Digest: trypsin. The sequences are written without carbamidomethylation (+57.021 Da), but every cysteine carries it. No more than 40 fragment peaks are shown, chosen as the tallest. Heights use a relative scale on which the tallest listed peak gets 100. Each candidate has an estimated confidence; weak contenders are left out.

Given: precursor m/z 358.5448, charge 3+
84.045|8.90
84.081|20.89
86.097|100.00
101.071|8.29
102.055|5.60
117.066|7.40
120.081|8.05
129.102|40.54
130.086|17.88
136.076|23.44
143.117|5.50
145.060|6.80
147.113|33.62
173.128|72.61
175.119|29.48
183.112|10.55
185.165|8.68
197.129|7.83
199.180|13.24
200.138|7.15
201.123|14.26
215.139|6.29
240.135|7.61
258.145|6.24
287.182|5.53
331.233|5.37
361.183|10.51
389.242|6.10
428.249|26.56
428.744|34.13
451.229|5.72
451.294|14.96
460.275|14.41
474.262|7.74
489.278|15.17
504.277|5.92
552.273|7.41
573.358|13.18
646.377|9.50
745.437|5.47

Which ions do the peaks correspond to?
y1 +K (147.11) | y3 +LE (389.24) | y5 +EK (646.38) | b2 +SL (201.12) | b4 +QV (428.25) | y1-H2O (129.10) | y1-NH3 (130.09) | y2-H2O (258.15) | y7-NH3++ (428.74) | b2-H2O (183.11) | a2 (173.13) | imm(E-H2O) (84.05) | imm(K-NH3) (84.08) | imm(L/I) (86.10) | imm(Q) (101.07) | imm(E) (102.06)

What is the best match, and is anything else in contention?
SLQVEKLEK
How sure: very high

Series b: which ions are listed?
b2 and b4.